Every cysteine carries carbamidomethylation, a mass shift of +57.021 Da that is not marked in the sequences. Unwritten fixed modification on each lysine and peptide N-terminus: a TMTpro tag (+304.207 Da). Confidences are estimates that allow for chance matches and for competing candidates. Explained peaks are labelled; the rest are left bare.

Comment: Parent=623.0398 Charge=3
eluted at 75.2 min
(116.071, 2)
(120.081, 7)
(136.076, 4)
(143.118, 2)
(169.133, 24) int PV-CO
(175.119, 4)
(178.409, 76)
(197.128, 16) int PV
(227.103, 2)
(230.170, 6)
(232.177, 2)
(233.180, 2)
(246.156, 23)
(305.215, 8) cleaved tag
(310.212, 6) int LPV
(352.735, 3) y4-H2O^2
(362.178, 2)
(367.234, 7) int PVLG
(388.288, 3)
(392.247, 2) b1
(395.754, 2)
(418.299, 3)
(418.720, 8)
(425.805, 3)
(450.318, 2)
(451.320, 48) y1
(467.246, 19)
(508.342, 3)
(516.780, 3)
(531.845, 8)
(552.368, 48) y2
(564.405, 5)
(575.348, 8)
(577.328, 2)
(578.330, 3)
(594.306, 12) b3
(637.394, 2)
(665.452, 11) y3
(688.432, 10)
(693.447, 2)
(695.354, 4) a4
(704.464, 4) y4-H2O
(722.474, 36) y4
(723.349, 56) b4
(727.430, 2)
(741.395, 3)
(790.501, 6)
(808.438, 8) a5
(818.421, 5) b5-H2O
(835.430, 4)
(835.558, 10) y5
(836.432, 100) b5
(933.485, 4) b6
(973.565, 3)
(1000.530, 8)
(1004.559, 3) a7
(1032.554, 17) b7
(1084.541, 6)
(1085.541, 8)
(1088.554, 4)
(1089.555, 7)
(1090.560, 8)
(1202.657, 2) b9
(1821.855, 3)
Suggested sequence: SSDELPVLGLTK
ID confidence: 0.99
Calculated monoisotopic mass: 1866.0959 Da
Bonds covered: 10 of 11
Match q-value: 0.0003
Precursor neutral mass: 1866.098 Da

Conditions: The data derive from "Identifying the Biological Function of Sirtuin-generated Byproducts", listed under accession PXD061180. Derived from Homo sapiens. Sample details: strain: HCT116; material: cell lysate; extract: soluble fraction after 48-58 °C heat gradient; multiplexed treatments: water control, O-acetyl-ADP-ribose, ADP-ribose, nicotinamide, NAD, AMP (1 mM each). The proteins were cleaved with trypsin. Recorded with HCD fragmentation (instrument: Orbitrap Fusion Lumos).